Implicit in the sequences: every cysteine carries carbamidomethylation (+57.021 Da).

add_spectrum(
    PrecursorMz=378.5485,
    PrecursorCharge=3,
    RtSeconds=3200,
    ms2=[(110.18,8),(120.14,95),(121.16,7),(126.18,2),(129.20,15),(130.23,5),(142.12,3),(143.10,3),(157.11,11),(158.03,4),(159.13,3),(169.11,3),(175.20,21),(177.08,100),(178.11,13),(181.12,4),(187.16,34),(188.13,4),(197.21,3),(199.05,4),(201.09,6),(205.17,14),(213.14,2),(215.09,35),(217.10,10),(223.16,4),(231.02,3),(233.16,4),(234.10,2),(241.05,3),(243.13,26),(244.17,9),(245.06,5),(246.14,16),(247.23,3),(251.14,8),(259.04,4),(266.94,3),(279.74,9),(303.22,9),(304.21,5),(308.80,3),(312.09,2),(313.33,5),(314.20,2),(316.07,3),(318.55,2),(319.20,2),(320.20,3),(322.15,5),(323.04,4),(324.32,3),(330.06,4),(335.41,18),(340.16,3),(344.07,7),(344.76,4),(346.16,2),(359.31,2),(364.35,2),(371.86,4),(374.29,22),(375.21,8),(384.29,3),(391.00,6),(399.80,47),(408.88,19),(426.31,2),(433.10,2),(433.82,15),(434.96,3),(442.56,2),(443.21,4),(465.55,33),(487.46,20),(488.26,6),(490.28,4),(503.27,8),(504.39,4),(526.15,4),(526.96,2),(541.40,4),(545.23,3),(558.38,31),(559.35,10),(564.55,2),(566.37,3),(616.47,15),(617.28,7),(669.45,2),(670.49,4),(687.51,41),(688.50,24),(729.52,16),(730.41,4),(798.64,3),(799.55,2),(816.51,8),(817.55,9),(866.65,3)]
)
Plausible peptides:
1) GFLEEALKAR, probability 0.99
PTMs: none
Theoretical neutral mass: 1132.6241 Da
Precursor mass error: -0.3 ppm
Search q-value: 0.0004
Neutral mass: 1132.624 Da
Order taken from the database: G1-F2
Explained peaks: {"y1": 175.20, "y2": 246.14, "y3": 374.29, "y4": 487.46, "y5": 558.38, "y6": 687.51, "y7": 816.51, "y7^2": 408.88, "y8^2": 465.55, "b2": 205.17, "y1-H2O": 157.11, "y6-H2O^2": 335.41, "y7-H2O^2": 399.80, "a2": 177.08, "b2-H2O or y5^3": 187.16, "y5^2 or b5-H2O^2": 279.74, "Imm-F": 120.14, "y5 isotope": 559.35, "y6 isotope": 688.50}

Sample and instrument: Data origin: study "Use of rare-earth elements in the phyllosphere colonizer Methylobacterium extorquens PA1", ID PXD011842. Sample source (organism): Methylorubrum extorquens PA1. Sample conditions: strain: PA1; material: bacterial cells. The digestion used trypsin. Acquired on Orbitrap Fusion with HCD. Fragment tolerance: 0.5 m/z.